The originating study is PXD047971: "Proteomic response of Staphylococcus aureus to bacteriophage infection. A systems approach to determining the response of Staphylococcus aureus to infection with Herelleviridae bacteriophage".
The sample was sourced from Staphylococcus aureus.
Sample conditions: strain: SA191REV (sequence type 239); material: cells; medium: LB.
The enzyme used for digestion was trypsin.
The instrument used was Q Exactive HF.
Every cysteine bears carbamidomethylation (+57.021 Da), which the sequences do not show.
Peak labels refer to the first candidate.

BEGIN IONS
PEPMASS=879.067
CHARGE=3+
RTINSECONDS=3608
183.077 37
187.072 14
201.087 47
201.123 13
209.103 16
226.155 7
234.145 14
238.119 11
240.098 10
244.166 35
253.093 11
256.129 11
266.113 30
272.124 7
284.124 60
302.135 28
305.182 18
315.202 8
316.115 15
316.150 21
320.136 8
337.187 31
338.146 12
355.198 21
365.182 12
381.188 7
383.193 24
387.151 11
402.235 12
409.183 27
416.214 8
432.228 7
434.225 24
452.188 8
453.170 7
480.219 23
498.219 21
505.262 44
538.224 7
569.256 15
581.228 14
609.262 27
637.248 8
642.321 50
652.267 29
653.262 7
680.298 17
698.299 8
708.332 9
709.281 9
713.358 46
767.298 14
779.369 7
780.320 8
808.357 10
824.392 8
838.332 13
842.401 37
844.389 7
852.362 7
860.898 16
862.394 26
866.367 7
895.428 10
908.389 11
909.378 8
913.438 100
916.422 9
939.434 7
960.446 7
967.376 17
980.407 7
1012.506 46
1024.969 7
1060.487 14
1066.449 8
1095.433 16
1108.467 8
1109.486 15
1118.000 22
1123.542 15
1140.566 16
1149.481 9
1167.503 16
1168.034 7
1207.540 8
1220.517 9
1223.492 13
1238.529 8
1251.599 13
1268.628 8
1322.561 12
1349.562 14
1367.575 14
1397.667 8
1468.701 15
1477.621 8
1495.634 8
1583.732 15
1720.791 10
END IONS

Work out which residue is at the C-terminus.
It is lysine (K).

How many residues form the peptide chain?
It contains 25 residues.

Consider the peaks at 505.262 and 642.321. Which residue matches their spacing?
The separation is 137.059, consistent with histidine (H) at residue mass 137.059.

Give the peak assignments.
y2 234.145, y3 305.182, y4 434.225, y5 505.262, y6 642.321, y7 713.358, y8 842.401, y9 913.438, y10 1012.506, y11 1140.566, y12 1268.628, y13 1397.667, y14 1468.701, y15 1583.732, y16 1720.791, y16^2 860.898, y18^2 960.446, y19^2 1024.969, y20^2 1060.487, y21^2 1118.000, b2 201.087, b3 302.135, b11 1167.503, b12 1238.529, b13 1367.575, b14 1495.634, y4-H2O 416.214, y4-NH3^2 209.103, y8-H2O 824.392, y9-H2O 895.428, y11-NH3 1123.542, y12-NH3 1251.599, y17-NH3^2 916.422, y21-NH3^2 1109.486, b2-H2O 183.077, b3-H2O 284.124, b4-H2O 383.193, b5-H2O 498.219, b6-H2O 569.256, b7-H2O 698.299, b11-H2O 1149.481, b12-H2O 1220.517, b13-H2O 1349.562, b14-H2O 1477.621, internal-DA 187.072, internal-TV 201.123, internal-HD 253.093, internal-AEA 272.124, internal-DAE 316.115, internal-TVD 316.150, internal-EAH-H2O 320.136, internal-EAH 338.146, internal-DAEA 387.151, internal-AEAH 409.183, internal-AQHD 452.188, internal-HDAE 453.170

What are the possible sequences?
EATVDAEAQHDAEQQVAEAHAEASK
Assignment confidence: 99%
Also possible: none found

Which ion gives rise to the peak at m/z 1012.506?
You are looking at y10 at m/z 1012.506, which corresponds to the last 10 residues (VAEAHAEASK), charge 1+.

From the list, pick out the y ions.
y2, y3, y4, y5, y6, y7, y8, y9, y10, y11, y12, y13, y14, y15, y16, y18, y19, y20 and y21.

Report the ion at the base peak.
m/z 913.438 is identified as y9, representing the last 9 residues (AEAHAEASK), charge 1+.